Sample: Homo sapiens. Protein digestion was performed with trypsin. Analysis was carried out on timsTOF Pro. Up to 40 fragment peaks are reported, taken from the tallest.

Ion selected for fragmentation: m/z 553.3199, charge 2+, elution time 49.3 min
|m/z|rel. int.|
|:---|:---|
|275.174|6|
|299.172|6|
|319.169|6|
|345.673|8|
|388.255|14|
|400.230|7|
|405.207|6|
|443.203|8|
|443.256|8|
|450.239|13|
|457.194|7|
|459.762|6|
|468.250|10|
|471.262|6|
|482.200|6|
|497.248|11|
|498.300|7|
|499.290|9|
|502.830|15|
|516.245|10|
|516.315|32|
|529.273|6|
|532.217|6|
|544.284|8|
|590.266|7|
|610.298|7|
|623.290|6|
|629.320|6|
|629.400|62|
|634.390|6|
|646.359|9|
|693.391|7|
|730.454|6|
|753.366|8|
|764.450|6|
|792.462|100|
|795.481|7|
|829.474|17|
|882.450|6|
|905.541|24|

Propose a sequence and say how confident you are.
AEIYLQGALK (prob. 99%)

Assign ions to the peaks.
299.172 int LQG, 388.255 y4+, 499.290 y5-NH3+, 516.315 y5+, 629.400 y6+, 792.462 y7+, 905.541 y8+

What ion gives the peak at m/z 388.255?
That's y4+ at m/z 388.255, in other words the last 4 residues (GALK), charge 1+.